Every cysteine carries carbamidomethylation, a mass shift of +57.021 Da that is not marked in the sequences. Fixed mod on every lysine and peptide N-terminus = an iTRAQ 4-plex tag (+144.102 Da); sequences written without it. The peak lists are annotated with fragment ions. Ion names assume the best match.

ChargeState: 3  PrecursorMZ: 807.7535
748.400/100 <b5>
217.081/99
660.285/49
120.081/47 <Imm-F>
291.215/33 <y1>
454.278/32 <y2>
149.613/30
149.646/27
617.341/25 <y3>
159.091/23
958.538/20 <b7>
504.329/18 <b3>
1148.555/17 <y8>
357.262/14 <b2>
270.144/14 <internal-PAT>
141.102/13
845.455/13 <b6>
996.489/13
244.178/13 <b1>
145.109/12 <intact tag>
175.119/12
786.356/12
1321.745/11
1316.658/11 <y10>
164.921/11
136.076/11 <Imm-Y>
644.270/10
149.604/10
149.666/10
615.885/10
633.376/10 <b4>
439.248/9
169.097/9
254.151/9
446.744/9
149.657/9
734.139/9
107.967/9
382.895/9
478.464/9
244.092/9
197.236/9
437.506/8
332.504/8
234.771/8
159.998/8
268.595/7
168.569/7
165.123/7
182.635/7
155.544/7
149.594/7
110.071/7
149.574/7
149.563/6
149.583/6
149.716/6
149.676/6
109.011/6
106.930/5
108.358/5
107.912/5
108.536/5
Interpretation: VLFEDPLFPATDDSLYYK (0.99)
Modifications: only the fixed ones
Chemical formula: C110[13C]6H169N21[15N]2O33
Precursor mass error: -0.3 ppm
Bonds covered: 12 of 17
Protein's organism: Mus musculus
Residues the ladder does not order: P9-A10, T11-L15

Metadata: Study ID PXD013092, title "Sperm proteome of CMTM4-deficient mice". The sample originates from Mus musculus. Recorded for this sample: material: sperm; itraq mix: Cmtm4 knockout and wild type. Digestion was done with trypsin. The measurements were made on Q Exactive.